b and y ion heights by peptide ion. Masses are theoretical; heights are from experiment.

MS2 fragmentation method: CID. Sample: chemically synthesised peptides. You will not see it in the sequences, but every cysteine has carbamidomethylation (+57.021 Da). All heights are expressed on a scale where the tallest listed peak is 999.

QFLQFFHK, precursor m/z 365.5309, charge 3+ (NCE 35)
142.589 4 y2^2
147.113 101 y1
216.124 103 y3^2
276.134 74 b2
284.172 83 y2
289.658 999 y4^2
353.687 27 y5^2
389.218 97 b3
410.229 935 y6^2
431.240 302 y3
474.740 306 b7^2
483.763 221 y7^2
517.277 72 b4
578.309 402 y4
664.345 6 b5
706.367 14 y5

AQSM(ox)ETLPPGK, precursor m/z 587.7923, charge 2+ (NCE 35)
200.103 48 b2
204.134 10 y2
256.166 1 y5^2
287.135 11 b3
301.187 71 y3
371.211 2 y7^2
398.240 999 y4
434.170 12 b4
444.728 2 y8^2
488.244 44 y9^2
511.324 30 y5
552.274 22 y10^2
563.213 18 b5
612.372 28 y6
664.261 22 b6
741.414 58 y7
777.345 574 b7
874.398 47 b8
888.450 40 y8
971.450 11 b9
975.482 252 y9
1028.472 24 b10
1103.540 1 y10

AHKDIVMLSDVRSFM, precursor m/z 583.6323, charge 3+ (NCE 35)
169.103 10 b3^2
209.103 18 b2
283.158 16 b5^2
297.127 30 y2
320.168 19 y5^2
332.692 30 b6^2
337.198 22 b3
384.159 54 y3
398.213 90 b7^2
421.197 46 y7^2
452.225 128 b4
454.755 226 b8^2
477.739 82 y8^2
498.271 152 b9^2
540.260 160 y4
543.260 73 y9^2
555.784 999 b10^2
565.309 982 b5
605.318 54 b11^2
639.328 140 y5
649.336 28 y11^2
664.378 99 b6
683.369 80 b12^2
706.849 58 y12^2
726.885 80 b13^2
754.355 158 y6
770.897 74 y13^2
795.418 53 b7
800.419 242 b14^2
839.426 20 y14^2
841.387 247 y7
908.502 20 b8
954.471 92 y8
995.534 10 b9
1085.512 16 y9
1110.561 6 b10